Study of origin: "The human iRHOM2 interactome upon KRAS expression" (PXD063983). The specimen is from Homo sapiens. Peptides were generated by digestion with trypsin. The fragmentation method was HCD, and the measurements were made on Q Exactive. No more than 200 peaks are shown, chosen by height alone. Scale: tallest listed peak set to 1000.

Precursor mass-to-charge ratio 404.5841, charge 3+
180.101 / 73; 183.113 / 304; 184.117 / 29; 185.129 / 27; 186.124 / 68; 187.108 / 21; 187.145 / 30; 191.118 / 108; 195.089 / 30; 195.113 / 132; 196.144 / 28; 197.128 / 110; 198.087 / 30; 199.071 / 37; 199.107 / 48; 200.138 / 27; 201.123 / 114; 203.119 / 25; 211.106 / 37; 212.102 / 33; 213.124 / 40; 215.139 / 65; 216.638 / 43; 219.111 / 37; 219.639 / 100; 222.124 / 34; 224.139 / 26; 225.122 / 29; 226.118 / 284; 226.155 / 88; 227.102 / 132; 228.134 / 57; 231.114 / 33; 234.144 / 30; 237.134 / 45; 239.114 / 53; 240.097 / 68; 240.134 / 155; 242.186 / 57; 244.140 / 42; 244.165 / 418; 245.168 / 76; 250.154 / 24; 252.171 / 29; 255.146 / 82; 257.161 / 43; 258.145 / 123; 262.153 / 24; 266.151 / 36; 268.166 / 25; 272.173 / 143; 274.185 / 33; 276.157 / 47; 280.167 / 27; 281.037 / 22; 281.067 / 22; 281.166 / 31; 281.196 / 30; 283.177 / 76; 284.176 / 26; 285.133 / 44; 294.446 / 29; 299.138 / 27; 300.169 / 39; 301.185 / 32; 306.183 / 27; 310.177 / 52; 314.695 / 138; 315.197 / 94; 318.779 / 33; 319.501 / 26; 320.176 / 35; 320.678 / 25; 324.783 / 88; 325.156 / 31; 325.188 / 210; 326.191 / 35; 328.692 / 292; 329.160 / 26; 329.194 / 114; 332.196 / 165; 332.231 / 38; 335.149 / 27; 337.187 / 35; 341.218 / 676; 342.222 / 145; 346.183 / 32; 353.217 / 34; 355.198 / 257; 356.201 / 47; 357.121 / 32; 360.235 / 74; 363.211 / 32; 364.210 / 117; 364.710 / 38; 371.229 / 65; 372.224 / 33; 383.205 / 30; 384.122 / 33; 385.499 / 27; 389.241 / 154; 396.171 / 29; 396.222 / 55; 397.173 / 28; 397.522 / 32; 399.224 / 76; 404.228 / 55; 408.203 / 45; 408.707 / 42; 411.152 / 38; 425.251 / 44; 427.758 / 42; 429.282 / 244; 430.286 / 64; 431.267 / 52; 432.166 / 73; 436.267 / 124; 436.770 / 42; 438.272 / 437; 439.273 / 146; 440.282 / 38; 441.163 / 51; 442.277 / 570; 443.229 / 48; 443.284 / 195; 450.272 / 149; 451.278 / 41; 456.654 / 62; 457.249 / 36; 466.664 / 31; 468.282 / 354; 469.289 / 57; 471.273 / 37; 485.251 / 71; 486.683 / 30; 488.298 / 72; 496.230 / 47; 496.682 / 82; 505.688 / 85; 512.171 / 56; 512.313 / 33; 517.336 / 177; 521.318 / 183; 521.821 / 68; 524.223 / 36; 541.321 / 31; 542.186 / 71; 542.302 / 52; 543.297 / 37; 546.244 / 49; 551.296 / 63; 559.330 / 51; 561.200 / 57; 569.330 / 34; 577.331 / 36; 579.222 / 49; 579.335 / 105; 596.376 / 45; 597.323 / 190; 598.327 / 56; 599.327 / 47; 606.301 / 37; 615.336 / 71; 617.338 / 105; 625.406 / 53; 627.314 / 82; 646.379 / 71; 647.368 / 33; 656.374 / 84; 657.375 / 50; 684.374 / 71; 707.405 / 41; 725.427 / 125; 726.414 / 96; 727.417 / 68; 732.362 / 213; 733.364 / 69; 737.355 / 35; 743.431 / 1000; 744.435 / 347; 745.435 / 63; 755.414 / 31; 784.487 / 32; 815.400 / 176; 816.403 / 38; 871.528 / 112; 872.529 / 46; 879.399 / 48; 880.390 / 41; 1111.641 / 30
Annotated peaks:
y2 +EK 276.157
y3 +L 389.241
y4 +K 517.336
y5 +E 646.379
y6 +P 743.431
y7 +K 871.528
y7 2+ 436.267
y9 2+ +GL 521.318
b3 +GLG 228.134
b4 +L 341.218
y2-H2O 258.145
y3-H2O 371.229
y6-H2O 725.427
y6-H2O 2+ 363.211
y7-NH3 2+ 427.758
y9-H2O 2+ 512.313
b5-H2O 2+ 226.155
a3 200.138
internal KPE-H2O 337.187
internal KPE 355.198
internal LKPE 468.282
internal PEKLE 597.323
b4 isotope 342.222
internal KPE isotope 356.201
y7 2+ isotope 436.770
internal LKPE isotope 469.289
y9 2+ isotope 521.821
internal PEKLE isotope 598.327
y6 isotope 744.435
y6 2nd isotope 745.435
y7 isotope 872.529
Interpretation: GLGLKPEKLEK [confident]
Species: Homo sapiens
Observed mass: 1210.730 Da